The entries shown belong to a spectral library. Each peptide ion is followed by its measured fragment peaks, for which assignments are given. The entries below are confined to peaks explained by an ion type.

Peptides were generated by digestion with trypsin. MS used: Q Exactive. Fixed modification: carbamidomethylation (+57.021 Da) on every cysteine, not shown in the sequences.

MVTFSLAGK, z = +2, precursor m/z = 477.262
203.12;100% [a2]
104.05;45% [M immonium]
173.13;37% [int VT-CO]
275.17;35% [y3]
723.41;31% [y7]
129.10;26% [y1-H2O]
204.14;25% [y2]
221.13;21% [int TF-CO]
475.29;20% [y5]
120.08;20% [F immonium]
201.12;19% [int VT]
336.16;18% [int TFS]
318.15;18% [int TFS-H2O]
249.12;16% [int TF]
231.12;14% [b2]
147.11;12% [y1]
388.26;11% [y4]
622.36;11% [y6]
130.09;10% [y1-NH3]
330.18;7% [int VTF-H2O]
822.48;3% [y8]
235.11;3% [int FS]
272.16;2% [int SLA]
449.24;2% [int TFSL]
332.16;1% [b3]
254.15;1% [int SLA-H2O]
348.19;1% [int VTF]
187.11;1% [y2-NH3]
207.11;1% [int FS-CO]
ID confidence: near certain